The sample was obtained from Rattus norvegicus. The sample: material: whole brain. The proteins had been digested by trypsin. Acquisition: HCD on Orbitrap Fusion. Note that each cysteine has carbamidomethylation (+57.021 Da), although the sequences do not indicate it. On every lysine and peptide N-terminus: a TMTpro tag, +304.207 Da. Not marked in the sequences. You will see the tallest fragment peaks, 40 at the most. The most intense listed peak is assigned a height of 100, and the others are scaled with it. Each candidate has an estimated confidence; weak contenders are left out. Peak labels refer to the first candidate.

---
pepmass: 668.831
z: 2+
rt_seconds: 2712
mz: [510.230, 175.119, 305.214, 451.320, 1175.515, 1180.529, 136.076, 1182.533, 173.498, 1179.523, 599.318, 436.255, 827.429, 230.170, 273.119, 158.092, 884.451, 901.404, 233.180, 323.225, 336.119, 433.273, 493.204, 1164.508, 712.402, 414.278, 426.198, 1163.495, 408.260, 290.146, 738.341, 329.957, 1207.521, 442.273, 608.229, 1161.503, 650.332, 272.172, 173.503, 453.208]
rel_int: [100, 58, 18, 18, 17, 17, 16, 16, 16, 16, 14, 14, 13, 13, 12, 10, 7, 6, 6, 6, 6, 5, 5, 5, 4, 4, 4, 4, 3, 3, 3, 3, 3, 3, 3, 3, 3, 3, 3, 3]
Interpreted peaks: 136.076: Imm-Y | 158.092: y_1-NH3 | 175.119: y_1 | 273.119: y_2-NH3 | 290.146: y_2 | 305.214: cleaved tag | 336.119: int. DGY | 408.260: a_1 | 436.255: b_1 | 453.208: y_3 | 493.204: y_4-NH3 | 510.230: y_4 | 599.318: b_2 | 608.229: y_5-NH3 | 712.402: b_3 | 738.341: y_6 | 827.429: b_4 | 884.451: b_5 | 901.404: y_7
Rank 1: MYLDGYDR, probability 0.99
PTMs: only the fixed ones | Molecular formula: C53[13C]7H90N12[15N]2O18S | Monoisotopic mass: 1335.6454 Da | Bond coverage: 7 of 7 | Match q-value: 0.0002 | Species: Rattus norvegicus | Stretches of unproven order: none